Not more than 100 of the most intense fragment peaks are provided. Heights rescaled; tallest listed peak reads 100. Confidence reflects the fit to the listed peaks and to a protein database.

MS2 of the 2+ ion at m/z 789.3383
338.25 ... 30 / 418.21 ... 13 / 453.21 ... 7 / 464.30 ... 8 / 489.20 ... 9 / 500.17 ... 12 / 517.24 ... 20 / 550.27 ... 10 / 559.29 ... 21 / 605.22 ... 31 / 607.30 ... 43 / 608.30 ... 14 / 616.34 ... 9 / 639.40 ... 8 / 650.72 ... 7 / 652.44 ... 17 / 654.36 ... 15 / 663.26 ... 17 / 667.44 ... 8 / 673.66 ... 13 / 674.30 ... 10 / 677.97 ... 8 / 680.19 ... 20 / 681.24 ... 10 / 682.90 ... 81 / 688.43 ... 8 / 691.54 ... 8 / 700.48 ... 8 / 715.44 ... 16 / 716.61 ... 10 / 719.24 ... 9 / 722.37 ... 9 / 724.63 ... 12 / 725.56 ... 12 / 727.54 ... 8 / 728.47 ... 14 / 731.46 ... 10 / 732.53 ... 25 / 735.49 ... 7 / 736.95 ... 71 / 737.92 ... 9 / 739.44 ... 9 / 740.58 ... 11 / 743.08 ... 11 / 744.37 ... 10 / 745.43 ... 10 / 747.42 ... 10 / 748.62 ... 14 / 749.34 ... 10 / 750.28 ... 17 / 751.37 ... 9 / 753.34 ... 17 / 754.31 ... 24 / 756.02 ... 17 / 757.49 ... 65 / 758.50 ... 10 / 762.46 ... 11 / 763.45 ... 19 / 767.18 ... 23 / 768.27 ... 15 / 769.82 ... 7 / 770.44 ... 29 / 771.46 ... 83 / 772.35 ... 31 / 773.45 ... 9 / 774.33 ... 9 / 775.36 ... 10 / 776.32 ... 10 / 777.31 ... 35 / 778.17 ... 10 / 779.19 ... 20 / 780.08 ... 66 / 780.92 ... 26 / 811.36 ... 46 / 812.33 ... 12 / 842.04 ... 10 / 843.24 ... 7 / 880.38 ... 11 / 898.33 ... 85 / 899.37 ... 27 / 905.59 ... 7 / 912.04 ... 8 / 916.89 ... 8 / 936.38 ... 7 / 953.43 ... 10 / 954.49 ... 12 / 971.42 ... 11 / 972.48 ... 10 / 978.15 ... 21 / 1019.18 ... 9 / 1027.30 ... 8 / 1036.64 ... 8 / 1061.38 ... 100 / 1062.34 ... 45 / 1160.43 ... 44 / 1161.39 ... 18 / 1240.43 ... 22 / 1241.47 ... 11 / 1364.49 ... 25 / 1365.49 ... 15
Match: NVGM(+15.99)VYSGM(+15.99)GPDYR
Confidence in the match: 99%
Mods: oxidation on M4 and oxidation on M9 | Molecular formula: C66H100N18O23S2 | Precursor mass error: -1.9 ppm | Cleavages seen: 11 of 13 | Precursor neutral mass: 1576.662 Da | Order not shown by the fragments: N1-V2, Y13-R14
Fragment ions: {"1061.38": "y9", "898.33": "y8", "682.90": "y12++", "780.08": "p-H2O++", "811.36": "y7", "1062.34": "y9 isotope", "1160.43": "y10", "607.30": "y5", "338.25": "y2", "899.37": "y8 isotope", "1364.49": "y12", "754.31": "y6", "1240.43": "b12", "680.19": "b6", "517.24": "b5", "1161.39": "y10 isotope", "750.28": "b7-NH3", "663.26": "b6-NH3", "654.36": "y11++", "1365.49": "y12 isotope", "608.30": "y5 isotope", "418.21": "b4", "500.17": "b5-NH3", "812.33": "y7 isotope", "971.42": "b9", "1241.47": "b12 isotope", "749.34": "b7-H2O", "550.27": "y4", "953.43": "b9-H2O", "681.24": "b6 isotope", "751.37": "b7-NH3 isotope", "489.20": "a5", "453.21": "y3"}

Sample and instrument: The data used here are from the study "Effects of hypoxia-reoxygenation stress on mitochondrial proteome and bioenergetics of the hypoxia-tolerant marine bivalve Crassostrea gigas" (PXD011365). In terms of species, the sample is from Magallana gigas. Recorded for this sample: material: gill mitochondria; extract: phosphoprotein-enriched mitochondrial proteins. Protease used: trypsin. Fragment tolerance: 0.5 m/z.